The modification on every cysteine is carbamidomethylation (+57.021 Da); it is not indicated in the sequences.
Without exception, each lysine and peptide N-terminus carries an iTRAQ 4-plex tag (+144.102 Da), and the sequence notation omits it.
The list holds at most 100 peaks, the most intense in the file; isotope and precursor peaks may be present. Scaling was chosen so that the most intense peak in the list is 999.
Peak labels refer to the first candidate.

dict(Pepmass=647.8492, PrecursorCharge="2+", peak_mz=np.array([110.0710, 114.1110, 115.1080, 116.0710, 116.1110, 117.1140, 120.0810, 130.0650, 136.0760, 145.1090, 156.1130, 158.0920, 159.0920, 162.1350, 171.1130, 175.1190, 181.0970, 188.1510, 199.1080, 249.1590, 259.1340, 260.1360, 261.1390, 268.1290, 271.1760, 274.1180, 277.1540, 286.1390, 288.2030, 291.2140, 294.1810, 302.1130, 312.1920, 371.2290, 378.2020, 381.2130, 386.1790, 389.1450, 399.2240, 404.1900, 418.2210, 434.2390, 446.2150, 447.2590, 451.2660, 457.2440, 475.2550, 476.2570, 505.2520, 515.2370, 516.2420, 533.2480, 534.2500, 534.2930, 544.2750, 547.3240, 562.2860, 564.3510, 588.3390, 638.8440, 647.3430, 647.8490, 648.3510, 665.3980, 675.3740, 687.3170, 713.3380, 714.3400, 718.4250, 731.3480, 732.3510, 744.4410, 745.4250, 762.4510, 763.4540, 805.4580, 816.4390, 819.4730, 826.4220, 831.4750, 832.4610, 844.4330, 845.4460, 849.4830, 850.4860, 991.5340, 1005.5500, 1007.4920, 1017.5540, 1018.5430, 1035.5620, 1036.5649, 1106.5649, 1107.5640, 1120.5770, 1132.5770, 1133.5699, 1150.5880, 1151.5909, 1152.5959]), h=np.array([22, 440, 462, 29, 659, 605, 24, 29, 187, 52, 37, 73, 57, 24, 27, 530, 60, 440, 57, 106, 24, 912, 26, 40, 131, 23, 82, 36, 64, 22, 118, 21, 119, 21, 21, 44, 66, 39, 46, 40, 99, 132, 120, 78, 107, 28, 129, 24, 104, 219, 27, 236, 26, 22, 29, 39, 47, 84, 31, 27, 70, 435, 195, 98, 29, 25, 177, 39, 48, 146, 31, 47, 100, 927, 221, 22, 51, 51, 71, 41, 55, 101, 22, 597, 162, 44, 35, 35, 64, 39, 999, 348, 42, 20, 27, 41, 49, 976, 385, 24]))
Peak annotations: 114.1110 reporter ion, 115.1080 reporter ion, 116.1110 reporter ion, 117.1140 reporter ion, 136.0760 Imm-Y, 145.1090 tag ion, 158.0920 y1-NH3+, 159.0920 Imm-W, 171.1130 int. PT-CO, 175.1190 y1+, 181.0970 int. PT-H2O, 199.1080 int. PT, 249.1590 int. LY-CO, 260.1360 b1+, 261.1390 b1+ M+1, 268.1290 int. SPT-H2O, 271.1760 y2-NH3+, 274.1180 int. WS, 277.1540 int. LY, 286.1390 int. SPT, 288.2030 y2+, 294.1810 int. PTL-H2O, 312.1920 int. PTL, 378.2020 int. TLY, 399.2240 int. SPTL, 418.2210 a2+, 434.2390 y3-NH3+, 446.2150 b2+, 451.2660 y3+, 475.2550 int. PTLY, 476.2570 int. PTLY M+1, 505.2520 a3+, 515.2370 b3-H2O+, 516.2420 b3-H2O+ M+1, 533.2480 b3+, 534.2500 b3+ M+1, 547.3240 y4-NH3+, 564.3510 y4+, 588.3390 int. PTLYI, 638.8440 precursor-H2O++, 647.8490 precursor++, 648.3510 precursor++ M+1, 665.3980 y5+, 713.3380 b5-H2O+, 714.3400 b5-H2O+ M+1, 731.3480 b5+, 732.3510 b5+ M+1, 744.4410 y6-H2O+, 745.4250 y6-NH3+, 762.4510 y6+, 763.4540 y6+ M+1, 816.4390 a6+, 826.4220 b6-H2O+, 831.4750 y7-H2O+, 832.4610 y7-NH3+, 844.4330 b6+, 849.4830 y7+, 850.4860 y7+ M+1, 1007.4920 b7+, 1017.5540 y8-H2O+, 1018.5430 y8-NH3+, 1035.5620 y8+, 1036.5649 y8+ M+1, 1120.5770 b8+
Possible sequences:
  DWSPTLYIR (secure)
Mods: only the fixed ones | Elemental formula: C58[13C]3H91N14[15N]O16 | Calculated monoisotopic mass: 1293.6839 Da | Error: -0.1 ppm | Share of listed intensity explained: 79% | Cleavages seen: 8 of 8 | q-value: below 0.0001 | Source protein: Glycerol-3-phosphate dehydrogenase, mitochondrial (Gpd2, Q64521) | Location: 474-482 | Organism: Mus musculus | Measured neutral mass: 1293.684 Da

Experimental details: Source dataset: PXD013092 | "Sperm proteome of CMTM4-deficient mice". The sample is from Mus musculus. The enzyme used for digestion was trypsin. The data come from Q Exactive.